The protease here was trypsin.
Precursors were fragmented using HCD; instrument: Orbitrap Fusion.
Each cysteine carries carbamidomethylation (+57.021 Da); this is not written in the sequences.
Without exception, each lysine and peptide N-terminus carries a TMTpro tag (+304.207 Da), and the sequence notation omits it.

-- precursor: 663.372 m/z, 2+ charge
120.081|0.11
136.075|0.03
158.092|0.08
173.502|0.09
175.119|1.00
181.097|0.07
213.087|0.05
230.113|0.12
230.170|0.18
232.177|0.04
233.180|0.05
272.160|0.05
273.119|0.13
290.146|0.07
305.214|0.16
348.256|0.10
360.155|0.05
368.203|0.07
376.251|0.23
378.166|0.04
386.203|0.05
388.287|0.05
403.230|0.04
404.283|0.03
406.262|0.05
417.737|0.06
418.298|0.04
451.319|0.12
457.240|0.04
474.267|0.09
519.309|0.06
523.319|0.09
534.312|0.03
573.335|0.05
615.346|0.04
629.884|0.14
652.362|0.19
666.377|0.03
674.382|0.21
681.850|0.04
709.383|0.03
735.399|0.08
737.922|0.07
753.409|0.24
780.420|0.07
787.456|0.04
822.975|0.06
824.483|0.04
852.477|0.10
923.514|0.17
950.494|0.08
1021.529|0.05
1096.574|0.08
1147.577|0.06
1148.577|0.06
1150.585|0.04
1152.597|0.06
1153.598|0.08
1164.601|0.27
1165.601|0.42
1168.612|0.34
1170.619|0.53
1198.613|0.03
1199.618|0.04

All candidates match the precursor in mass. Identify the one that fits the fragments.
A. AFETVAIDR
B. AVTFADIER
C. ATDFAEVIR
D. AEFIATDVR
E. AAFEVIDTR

Answer: A
How many b and y ions does each candidate match? 13 for A, 3 for B, 3 for C, 5 for D and 3 for E.

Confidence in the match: 0.85
Could also be: AFETVALDR, probability 0.15
Fragment matches for the first candidate:
m/z 120.08: F immonium
m/z 158.09: y1-NH3
m/z 175.12: y1
m/z 272.16: int TVA
m/z 273.12: y2-NH3
m/z 290.15: y2
m/z 305.21: cleaved tag
m/z 348.26: a1
m/z 360.16: int FET-H2O
m/z 376.25: b1
m/z 378.17: int FET
m/z 386.20: y3-NH3
m/z 403.23: y3
m/z 457.24: y4-NH3
m/z 474.27: y4
m/z 523.32: b2
m/z 573.34: y5
m/z 652.36: b3
m/z 674.38: y6
m/z 735.40: b4-H2O
m/z 753.41: b4
m/z 824.48: a5
m/z 852.48: b5
m/z 923.51: b6
m/z 950.49: y8